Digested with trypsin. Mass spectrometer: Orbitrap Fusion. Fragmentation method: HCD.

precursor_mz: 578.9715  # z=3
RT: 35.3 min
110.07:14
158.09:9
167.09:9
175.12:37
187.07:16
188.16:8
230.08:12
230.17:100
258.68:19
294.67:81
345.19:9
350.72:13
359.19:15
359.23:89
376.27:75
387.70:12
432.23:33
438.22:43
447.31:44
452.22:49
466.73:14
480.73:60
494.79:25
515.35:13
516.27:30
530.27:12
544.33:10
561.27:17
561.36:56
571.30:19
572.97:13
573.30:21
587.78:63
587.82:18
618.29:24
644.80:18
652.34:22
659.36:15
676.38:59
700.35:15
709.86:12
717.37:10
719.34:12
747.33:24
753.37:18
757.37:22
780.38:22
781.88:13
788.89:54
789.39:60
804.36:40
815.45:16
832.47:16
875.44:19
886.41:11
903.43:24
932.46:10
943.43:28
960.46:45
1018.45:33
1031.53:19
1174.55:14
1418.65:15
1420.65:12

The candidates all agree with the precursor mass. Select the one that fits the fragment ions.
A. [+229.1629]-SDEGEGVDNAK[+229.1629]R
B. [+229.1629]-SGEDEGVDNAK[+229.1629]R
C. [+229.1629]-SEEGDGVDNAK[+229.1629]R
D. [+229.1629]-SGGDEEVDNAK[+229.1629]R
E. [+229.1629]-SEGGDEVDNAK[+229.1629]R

Option A, [+229.1629]-SDEGEGVDNAK[+229.1629]R.

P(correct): 99%
Fragment assignments:
m/z 158.09: y_1-NH3
m/z 175.12: y_1
m/z 230.17: whole tag
m/z 350.72: y_4-NH3^2+
m/z 359.23: y_4^2+
m/z 432.23: b_2
m/z 494.79: y_7^2+
m/z 515.35: y_2-NH3
m/z 561.27: b_3
m/z 572.97: p-H2O^3+
m/z 573.30: p-NH3^3+
m/z 587.82: y_9^2+
m/z 618.29: b_4
m/z 652.34: y_10^2+
m/z 709.86: y_11^2+
m/z 719.34: a_5
m/z 747.33: b_5
m/z 804.36: b_6
m/z 815.45: y_5-NH3
m/z 832.47: y_5
m/z 1018.45: b_8